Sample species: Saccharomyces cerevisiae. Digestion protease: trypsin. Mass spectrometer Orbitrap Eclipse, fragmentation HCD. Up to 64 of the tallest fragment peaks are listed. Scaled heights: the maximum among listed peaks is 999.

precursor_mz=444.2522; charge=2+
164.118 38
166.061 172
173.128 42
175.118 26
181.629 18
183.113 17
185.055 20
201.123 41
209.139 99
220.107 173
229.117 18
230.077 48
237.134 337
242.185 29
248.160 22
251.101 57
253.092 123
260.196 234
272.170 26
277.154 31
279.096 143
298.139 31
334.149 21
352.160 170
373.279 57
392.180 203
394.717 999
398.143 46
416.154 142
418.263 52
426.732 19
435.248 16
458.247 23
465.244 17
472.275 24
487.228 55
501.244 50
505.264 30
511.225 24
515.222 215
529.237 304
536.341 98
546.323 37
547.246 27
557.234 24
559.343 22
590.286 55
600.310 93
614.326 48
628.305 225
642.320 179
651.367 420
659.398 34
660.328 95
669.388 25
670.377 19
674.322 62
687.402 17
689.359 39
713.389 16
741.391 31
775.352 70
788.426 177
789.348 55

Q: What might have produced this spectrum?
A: VHDYLLK
Estimated probability: 0.99

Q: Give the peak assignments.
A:
y2 260.20
y3 373.28
y4 536.34
y5 651.37
y6 788.43
y6++ 394.72
b2 237.13
b3 352.16
b4 515.22
b5 628.31
b6 741.39
y2-H2O 242.19
b3-H2O 334.15
a2 209.14
a4 487.23
a5 600.31
precursor-H2O++ 435.25
internal DY-CO 251.10
internal HD 253.09
internal YL 277.15
internal DY 279.10
internal DYL 392.18
internal HDY 416.15
internal DYLL 505.26
internal HDYL 529.24

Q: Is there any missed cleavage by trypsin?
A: It has none.

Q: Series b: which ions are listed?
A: b2, b3, b4, b5 and b6.

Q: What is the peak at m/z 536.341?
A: Assignment for m/z 536.341: y4, i.e. the last 4 residues (YLLK), charge 1+.

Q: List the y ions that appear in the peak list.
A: y2, y3, y4, y5 and y6.